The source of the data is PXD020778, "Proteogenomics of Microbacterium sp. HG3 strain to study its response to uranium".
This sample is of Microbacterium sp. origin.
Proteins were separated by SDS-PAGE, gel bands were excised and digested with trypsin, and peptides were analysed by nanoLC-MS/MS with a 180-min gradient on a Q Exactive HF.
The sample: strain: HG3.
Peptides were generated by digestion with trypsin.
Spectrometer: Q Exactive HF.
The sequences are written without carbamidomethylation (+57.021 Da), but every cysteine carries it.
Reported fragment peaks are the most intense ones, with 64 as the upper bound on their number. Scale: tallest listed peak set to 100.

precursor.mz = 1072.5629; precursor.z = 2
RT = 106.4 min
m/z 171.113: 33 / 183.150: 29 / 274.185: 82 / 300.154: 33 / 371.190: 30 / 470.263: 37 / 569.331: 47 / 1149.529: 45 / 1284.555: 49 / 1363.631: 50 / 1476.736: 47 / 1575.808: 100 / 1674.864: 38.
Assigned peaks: {"274.19": "y2 +VR", "1149.53": "y10", "1363.63": "y12 +DV", "1476.74": "y13 +L", "1575.81": "y14 +V", "1674.86": "y15 +V", "300.15": "b3 +AEV", "371.19": "b4 +A", "470.26": "b5 +V", "569.33": "b6 +V", "171.11": "int. VA"}
Call: AEVAVVVLDVSESISEQDVR
Posterior probability: 90%
Lower-ranked matches: none found
Mods: none
Formula: C91H154N24O35
Theoretical neutral mass: 2143.1008 Da
Bonds covered: 8 of 19
Source protein: Ribosome biogenesis GTPase Der (der, A0ACD4BC22)
Position in protein: 306-325